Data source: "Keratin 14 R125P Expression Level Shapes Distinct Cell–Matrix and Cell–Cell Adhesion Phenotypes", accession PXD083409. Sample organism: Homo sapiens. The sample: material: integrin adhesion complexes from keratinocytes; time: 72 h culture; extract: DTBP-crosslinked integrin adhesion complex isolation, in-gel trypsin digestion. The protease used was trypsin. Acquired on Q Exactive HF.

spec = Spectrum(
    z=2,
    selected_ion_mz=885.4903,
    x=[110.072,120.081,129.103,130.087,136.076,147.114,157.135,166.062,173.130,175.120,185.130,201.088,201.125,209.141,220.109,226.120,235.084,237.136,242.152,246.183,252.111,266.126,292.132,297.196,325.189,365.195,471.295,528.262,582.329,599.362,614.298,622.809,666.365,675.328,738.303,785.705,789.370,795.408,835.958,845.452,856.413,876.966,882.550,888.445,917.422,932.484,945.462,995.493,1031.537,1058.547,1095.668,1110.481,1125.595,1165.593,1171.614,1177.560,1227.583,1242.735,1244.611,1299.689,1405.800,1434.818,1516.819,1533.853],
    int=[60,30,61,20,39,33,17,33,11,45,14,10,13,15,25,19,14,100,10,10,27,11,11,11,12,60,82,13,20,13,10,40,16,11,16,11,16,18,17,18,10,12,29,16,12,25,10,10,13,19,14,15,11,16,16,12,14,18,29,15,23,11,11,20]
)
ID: VHQYFNVGLIQPGAVK
How sure: 99%
Mods: none
Formula: C83H128N22O21
Share of listed intensity explained: 60%
Bond coverage: 13 of 15
Protein: Complement C3 (C3, Q2UVX4)
Organism: Bos taurus
Precursor neutral mass: 1768.966 Da
Assigned peaks:
  147.114 y1
  246.183 y2
  471.295 y5
  599.362 y6
  882.550 y9
  1095.668 y11
  1242.735 y12
  1405.800 y13
  1533.853 y14
  835.958 y15^2
  237.136 b2
  365.195 b3
  528.262 b4
  675.328 b5
  789.370 b6
  888.445 b7
  945.462 b8
  1058.547 b9
  1299.689 b11
  129.103 y1-H2O
  130.087 y1-NH3
  582.329 y6-NH3
  1516.819 y14-NH3
  209.141 a2
  226.120 internal QP
  242.152 internal IQ
  266.126 internal HQ
  292.132 internal QY
  325.189 internal PGAV
  110.072 imm. H
  120.081 imm. F
  136.076 imm. Y